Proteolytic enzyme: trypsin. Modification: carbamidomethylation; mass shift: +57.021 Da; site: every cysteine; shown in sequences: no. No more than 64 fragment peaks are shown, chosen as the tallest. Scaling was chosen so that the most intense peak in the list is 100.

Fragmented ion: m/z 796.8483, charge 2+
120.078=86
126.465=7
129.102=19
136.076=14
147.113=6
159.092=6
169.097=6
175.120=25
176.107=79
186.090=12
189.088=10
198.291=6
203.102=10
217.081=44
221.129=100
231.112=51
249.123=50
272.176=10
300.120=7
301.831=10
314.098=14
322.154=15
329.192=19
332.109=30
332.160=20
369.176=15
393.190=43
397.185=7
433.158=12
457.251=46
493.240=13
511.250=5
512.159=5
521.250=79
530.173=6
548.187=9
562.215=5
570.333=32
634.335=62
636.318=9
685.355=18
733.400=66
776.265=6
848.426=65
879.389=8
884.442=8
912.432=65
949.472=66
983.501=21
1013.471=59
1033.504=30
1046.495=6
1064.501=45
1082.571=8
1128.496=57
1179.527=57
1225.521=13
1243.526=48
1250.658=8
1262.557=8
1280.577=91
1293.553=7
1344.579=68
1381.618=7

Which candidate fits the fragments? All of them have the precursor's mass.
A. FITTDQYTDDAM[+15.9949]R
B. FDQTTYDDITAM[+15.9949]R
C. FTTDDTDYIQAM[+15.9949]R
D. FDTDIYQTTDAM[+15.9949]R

C, sequence FTTDDTDYIQAM[+15.9949]R. b and y ion matches: 3 for A, 3 for B, 11 for C and 3 for D.

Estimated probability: 99%
Explained peaks:
136.076,imm(Y)
175.120,y1
189.088,int. TD-CO
203.102,int. TT
217.081,int. TD
221.129,a2
231.112,b2-H2O
249.123,b2
314.098,int. TDD-H2O
322.154,y2
329.192,y3-CH4SO
332.109,int. TDD
332.160,b3-H2O
393.190,y3
433.158,int. TTDD
457.251,y4-CH4SO
521.250,y4
562.215,b5-H2O
570.333,y5-CH4SO
634.335,y5
733.400,y6-CH4SO
848.426,y7-CH4SO
912.432,y7
949.472,y8-CH4SO
1013.471,y8
1064.501,y9-CH4SO
1128.496,y9
1179.527,y10-CH4SO
1225.521,y10-H2O
1243.526,y10
1280.577,y11-CH4SO
1344.579,y11
1381.618,y12-CH4SO